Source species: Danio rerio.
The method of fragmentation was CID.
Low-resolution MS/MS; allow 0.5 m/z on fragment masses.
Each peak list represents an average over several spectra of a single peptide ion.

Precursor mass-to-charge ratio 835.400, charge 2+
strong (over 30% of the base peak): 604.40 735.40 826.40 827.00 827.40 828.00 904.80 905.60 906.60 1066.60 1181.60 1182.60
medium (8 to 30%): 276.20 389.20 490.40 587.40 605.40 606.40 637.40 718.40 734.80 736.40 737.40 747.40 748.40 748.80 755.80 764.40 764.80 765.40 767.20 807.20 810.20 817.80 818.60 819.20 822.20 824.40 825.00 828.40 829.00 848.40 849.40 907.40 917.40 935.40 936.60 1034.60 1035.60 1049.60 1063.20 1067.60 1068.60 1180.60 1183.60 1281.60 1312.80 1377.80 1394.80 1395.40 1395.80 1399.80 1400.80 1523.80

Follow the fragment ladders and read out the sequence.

The neutral mass calculated from the precursor m/z 835.400 and charge 2+ is 1668.785 Da.

y ladder (C-terminus first), start = water + proton (19.018):
y2 276.20: +257.18 = tentatively A + W, or E + K/Q, or R + T, order unknown
y3 389.20: +113.00 = L/I
y4 490.40: +101.20 = T
y5 604.40: +114.00 = N
y6 735.40: +131.00 = M
y7 848.40: +113.00 = L/I
y8 905.60: +57.20 = G
y9 1034.60: +129.00 = E
y10 1181.60: +147.00 = F
y11 1312.80: +131.20 = M
y12 1399.80: +87.00 = S
From: last y ion; to: whole peptide (MH+); difference: 269.99 = tentatively N + R, order unknown

Series: b; read from: N-terminus; start: a proton (1.007):
b ion 765.40: +764.39 = a stretch that the mass alone does not identify
b ion 935.40: +170.00 = tentatively A + V, or G + L/I, order unknown
b ion 1066.60: +131.20 = M
b ion 1180.60: +114.00 = N
b ion 1281.60: +101.00 = T
b ion 1394.80: +113.20 = L/I
b ion 1523.80: +129.00 = E
Subtracting water and the last b ion from MH+: 127.98 = K/Q

Partial sequence: {269.99}SMFEGLMNTLE(K/Q). L stands for leucine or isoleucine, which have the same mass.

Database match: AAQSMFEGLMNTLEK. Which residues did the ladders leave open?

AAQ weighs 270.133, for the gap of 269.99.
Total: 1668.785 Da calculated, 1668.785 Da from the precursor.

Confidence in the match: secure
Labelled peaks:
826.40  prec-18^2
905.60  y8
735.40  y6
604.40  y5
1181.60  y10
1182.60  y10 13C
1066.60  b10
906.60  y8 13C
935.40  b9
1034.60  y9
490.40  y4
736.40  y6 13C
765.40  b7
1035.60  y9 13C
605.40  y5 13C
747.40  b7-18
1180.60  b11
587.40  y5-17
1067.60  b10 13C
848.40  y7
1394.80  b13
1523.80  b14
764.40  y13^2
1281.60  b12
718.40  y6-17
936.60  b9 13C
1049.60  b10-17
389.20  y3
276.20  y2
1312.80  y11
917.40  b9-18
1399.80  y12